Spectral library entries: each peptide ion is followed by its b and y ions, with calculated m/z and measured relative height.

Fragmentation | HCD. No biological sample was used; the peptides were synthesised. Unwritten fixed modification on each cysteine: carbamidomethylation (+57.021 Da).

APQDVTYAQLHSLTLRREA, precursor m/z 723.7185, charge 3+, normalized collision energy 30
169.097 : 173 <b2>
297.156 : 82 <b3>
412.183 : 173 <b4>
473.277 : 31 <y8^2+>
511.251 : 92 <b5>
541.807 : 51 <y9^2+>
697.897 : 275 <y12^2+>
779.428 : 306 <y13^2+>
829.952 : 999 <y14^2+>
879.487 : 398 <y15^2+>
937.000 : 846 <y16^2+>
1001.029 : 581 <y17^2+>
1049.556 : 51 <y18^2+>

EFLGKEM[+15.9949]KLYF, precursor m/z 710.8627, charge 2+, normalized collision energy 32
166.086 : 183 <y1>
277.118 : 999 <b2>
329.150 : 732 <y2>
390.202 : 84 <b3>
442.234 : 28 <y3>
447.224 : 28 <b4>
487.754 : 28 <y7^2+>
516.265 : 127 <y8^2+>
546.792 : 113 <b9^2+>
570.329 : 84 <y4>
572.807 : 169 <y9^2+>
628.323 : 127 <b10^2+>
646.341 : 84 <y10^2+>
704.361 : 127 <b6>
717.364 : 42 <y5>
846.407 : 42 <y6>
851.397 : 42 <b7>
974.502 : 42 <y7>
1031.523 : 169 <y8>
1092.576 : 84 <b9>
1144.607 : 70 <y9>

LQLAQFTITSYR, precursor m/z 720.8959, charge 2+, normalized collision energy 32
175.119 : 70 <y1>
242.150 : 999 <b2>
355.234 : 260 <b3>
425.214 : 90 <y3>
426.271 : 60 <b4>
508.264 : 10 <y8^2+>
526.262 : 190 <y4>
554.330 : 20 <b5>
639.346 : 140 <y5>
740.394 : 360 <y6>
887.462 : 539 <y7>
1015.521 : 589 <y8>
1086.558 : 779 <y9>
1199.642 : 909 <y10>
1327.700 : 10 <y11>